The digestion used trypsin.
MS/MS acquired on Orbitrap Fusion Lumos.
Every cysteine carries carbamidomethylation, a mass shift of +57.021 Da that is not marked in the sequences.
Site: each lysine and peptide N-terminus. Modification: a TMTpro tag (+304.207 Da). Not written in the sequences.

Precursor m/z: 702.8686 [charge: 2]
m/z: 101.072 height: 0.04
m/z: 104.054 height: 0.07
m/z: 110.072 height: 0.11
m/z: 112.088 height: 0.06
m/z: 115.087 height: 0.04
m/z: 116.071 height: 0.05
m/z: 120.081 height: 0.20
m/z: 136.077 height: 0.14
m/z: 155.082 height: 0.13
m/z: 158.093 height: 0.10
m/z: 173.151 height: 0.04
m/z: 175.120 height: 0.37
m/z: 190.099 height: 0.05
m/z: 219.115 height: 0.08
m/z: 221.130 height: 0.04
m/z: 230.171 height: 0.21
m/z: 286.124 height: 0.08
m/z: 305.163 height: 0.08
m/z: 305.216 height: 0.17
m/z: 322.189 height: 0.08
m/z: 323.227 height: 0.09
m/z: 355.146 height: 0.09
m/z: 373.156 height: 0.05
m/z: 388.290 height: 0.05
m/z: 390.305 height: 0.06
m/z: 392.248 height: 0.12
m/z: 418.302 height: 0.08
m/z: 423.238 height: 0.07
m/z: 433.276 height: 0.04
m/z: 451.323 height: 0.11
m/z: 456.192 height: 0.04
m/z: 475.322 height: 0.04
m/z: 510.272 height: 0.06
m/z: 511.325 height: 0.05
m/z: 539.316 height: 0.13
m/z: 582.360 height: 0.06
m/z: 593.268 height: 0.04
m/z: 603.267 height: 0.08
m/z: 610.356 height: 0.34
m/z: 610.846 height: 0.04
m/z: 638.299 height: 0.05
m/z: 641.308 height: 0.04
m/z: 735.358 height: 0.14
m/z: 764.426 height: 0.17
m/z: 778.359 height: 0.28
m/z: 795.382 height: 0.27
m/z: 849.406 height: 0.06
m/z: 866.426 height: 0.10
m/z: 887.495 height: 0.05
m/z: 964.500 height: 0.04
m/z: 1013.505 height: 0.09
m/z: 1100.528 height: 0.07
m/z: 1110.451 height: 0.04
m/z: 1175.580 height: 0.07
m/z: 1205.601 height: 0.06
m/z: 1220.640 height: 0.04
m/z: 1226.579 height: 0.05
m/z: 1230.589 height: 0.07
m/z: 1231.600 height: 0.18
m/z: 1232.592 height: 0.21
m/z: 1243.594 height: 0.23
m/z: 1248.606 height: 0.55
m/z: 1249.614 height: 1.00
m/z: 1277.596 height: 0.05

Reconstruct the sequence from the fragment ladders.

The precursor sits at m/z 702.8686 with charge 2+, so the neutral mass is 1403.723 Da.

y series | from C-terminus | start H2O + H+ (19.018):
y1 175.120: +156.102 = R
y2 322.189: +147.069 = F
y3 423.238: +101.049 = T
y4 510.272: +87.034 = S
y5 641.308: +131.036 = M
y7 795.382: +154.074 = a gap (could be G + P, in either order)
y8 866.426: +71.044 = A
y9 1013.505: +147.079 = F
Final y -> MH+: 391.22 = S with the terminal +304.21

b series (read from the N-terminus; start 1.007, a proton):
b1 392.248: +391.241 = S with the terminal +304.21
b2 539.316: +147.068 = F
b3 610.356: +71.040 = A
b5 764.426: +154.070 = a gap (could be G + P, in either order)

So far the sequence reads SFA<gap 154.070>MSTFR, with masses in place of the unread parts.

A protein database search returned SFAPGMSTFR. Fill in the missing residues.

154.070 = PG (calculated 154.074)
Calculated mass 1403.719 Da; observed 1403.723 Da.

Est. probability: 99%
Annotated peaks:
175.120 y1+
322.189 y2+
423.238 y3+
510.272 y4+
641.308 y5+
795.382 y7+
866.426 y8+
1013.505 y9+
392.248 b1+
539.316 b2+
610.356 b3+
764.426 b5+
158.093 y1-NH3+
305.163 y2-NH3+
778.359 y7-NH3+
849.406 y8-NH3+
964.500 b7-H2O+
511.325 a2+
582.360 a3+
286.124 internal PGM
373.156 internal PGMS
104.054 Imm-M
112.088 Imm-R-NH3
120.081 Imm-F
305.216 whole tag